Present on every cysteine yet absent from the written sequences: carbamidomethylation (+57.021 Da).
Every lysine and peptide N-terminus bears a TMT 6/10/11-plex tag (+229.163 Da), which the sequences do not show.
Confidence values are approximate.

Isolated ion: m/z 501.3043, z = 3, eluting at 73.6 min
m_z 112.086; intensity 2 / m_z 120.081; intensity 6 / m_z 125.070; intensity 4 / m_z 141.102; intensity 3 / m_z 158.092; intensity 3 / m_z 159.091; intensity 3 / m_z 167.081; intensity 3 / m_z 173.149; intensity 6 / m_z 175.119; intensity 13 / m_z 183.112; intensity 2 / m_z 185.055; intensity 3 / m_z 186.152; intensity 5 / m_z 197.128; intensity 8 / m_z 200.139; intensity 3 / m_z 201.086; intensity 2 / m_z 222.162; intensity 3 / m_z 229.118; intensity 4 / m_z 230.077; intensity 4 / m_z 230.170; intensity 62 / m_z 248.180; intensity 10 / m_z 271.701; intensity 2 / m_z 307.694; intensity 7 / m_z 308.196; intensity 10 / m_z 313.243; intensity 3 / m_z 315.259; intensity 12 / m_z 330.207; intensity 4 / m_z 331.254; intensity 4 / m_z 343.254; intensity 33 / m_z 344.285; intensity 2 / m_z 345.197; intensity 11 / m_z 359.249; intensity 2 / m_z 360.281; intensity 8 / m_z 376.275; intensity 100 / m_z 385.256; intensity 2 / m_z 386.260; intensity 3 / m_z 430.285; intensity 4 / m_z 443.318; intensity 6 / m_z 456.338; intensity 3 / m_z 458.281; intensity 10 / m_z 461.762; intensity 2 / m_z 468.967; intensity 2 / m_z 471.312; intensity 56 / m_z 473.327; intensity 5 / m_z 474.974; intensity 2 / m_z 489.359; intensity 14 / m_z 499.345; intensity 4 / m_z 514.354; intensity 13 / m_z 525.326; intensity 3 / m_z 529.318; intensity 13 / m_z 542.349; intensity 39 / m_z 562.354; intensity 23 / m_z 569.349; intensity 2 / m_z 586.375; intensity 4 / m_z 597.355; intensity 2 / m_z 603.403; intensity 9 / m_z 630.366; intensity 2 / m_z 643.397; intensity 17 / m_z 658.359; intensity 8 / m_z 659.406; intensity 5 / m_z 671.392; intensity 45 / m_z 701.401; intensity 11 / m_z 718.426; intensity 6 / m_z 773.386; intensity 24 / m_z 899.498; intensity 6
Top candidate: LQAEIDNIK [very high]
Modified residues: only the fixed ones; Mass error: -0.4 ppm; Cleavages seen: 8 of 8; From protein: Keratin, type II cytoskeletal 7 (KRT7, P08729); Location: 318-326; Taxon: Homo sapiens; Measured neutral mass: 1500.891 Da
Fragment ions: y1 376.275; y2 489.359; y3 603.403; y4 718.426; b1 343.254; b2 471.312; b3 542.349; b4 671.392; b6 899.498; y1-NH3 359.249; y3-NH3 586.375; y4-NH3 701.401; b3-NH3 525.326; a1 315.259; a2 443.318; a3 514.354; a4 643.397; int AE 201.086; int ID 229.118; int DN 230.077; whole tag 230.170

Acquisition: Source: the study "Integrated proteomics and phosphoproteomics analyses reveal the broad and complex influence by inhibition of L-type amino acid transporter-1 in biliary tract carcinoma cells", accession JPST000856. Sample: Homo sapiens. Sample conditions: strain: HuCCT1; material: biliary tract cancer cells; extract: IMAC phosphopeptide enrichment. The digesting enzyme was trypsin. Instrument: Q Exactive.